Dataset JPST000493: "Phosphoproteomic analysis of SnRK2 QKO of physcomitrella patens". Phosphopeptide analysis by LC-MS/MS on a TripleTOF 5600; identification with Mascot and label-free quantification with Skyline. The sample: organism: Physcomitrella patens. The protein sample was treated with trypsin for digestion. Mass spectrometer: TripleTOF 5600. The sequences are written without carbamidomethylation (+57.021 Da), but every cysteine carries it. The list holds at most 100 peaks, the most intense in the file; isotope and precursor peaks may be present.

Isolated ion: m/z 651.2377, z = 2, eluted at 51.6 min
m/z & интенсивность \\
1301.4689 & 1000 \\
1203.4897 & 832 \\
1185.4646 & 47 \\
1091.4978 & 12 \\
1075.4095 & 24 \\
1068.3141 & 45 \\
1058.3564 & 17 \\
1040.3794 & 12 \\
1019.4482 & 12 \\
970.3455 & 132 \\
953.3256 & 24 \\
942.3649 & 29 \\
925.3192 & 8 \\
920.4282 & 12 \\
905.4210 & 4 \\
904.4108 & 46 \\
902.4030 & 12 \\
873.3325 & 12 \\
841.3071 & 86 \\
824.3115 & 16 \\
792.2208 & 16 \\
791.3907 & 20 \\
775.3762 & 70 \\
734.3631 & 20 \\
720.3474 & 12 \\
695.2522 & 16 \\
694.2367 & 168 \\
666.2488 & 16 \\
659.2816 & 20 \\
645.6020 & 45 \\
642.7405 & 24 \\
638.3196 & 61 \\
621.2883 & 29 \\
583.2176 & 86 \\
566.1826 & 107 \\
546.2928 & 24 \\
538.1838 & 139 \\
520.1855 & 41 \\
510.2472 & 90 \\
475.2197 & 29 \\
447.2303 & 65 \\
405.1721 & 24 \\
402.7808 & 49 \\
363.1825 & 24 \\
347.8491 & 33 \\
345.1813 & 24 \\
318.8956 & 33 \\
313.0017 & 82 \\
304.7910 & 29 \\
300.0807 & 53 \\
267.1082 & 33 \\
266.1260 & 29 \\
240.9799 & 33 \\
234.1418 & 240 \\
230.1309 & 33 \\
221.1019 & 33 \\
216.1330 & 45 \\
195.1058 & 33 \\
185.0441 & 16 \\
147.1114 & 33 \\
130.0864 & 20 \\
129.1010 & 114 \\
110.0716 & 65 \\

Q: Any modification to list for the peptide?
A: Yes. Mods: phosphorylation on S1.

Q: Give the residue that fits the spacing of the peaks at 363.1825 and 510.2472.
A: The gap equals 147.0647 and corresponds to phenylalanine (F), which has a residue mass of 147.0684.

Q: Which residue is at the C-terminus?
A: K = lysine.

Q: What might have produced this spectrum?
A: S[+79.9663]DDEHQFESK
Confidence: confident

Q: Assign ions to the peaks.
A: 110.0716: H immonium | 129.1010: y1-H2O | 130.0864: y1-NH3 | 147.1114: y1 | 216.1330: y2-H2O | 234.1418: y2 | 300.0807: b3-H3PO4 | 345.1813: y3-H2O | 363.1825: y3 | 405.1721: QFE internal | 510.2472: y4 | 566.1826: b5-H3PO4 | 621.2883: y5-NH3 | 638.3196: y5 | 694.2367: b6-H3PO4 | 775.3762: y6 | 792.2208: b6 | 841.3071: b7-H3PO4 | 904.4108: y7 | 905.4210: y7 isotope | 970.3455: b8-H3PO4 | 1019.4482: y8 | 1068.3141: b8

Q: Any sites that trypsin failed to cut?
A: No missed cleavages.

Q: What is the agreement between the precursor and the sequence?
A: Calc. m/z 651.2377, error 0.0 ppm.

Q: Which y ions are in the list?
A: y1, y2, y3, y4, y5, y6, y7 and y8.